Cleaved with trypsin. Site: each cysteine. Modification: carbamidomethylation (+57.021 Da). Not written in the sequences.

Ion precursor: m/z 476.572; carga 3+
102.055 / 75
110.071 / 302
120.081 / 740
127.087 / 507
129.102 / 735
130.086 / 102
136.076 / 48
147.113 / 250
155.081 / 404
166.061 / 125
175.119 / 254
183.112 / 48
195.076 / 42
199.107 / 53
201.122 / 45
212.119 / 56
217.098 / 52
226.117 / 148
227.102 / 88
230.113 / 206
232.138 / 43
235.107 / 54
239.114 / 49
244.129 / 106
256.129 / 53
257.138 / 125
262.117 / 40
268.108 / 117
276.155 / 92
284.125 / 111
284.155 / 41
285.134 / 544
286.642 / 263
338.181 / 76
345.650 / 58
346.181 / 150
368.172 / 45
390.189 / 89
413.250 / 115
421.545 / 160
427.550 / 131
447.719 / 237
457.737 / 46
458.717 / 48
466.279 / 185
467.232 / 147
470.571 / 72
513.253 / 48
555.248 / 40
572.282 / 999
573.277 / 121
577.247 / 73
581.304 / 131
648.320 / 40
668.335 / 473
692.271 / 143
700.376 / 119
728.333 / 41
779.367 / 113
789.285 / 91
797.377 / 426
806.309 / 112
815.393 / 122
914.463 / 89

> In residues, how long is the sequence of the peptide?
12 residues long.

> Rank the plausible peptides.
FHTQVDKPENGR - 0.99

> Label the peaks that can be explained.
mz,ion
175.119,y1
232.138,y2
346.181,y3
572.282,y5
286.642,y5^2
700.376,y6
815.393,y7
914.463,y8
457.737,y8^2
427.550,y11^3
285.134,b2
728.333,b6
555.248,y5-NH3
797.377,y7-H2O
513.253,y9-NH3^2
368.172,b3-H2O
257.138,a2
470.571,p-H2O^3
199.107,int. PE-CO
227.102,int. PE
230.113,int. TQ
239.114,int. HT
244.129,int. DK
102.055,immonium E
110.071,immonium H
120.081,immonium F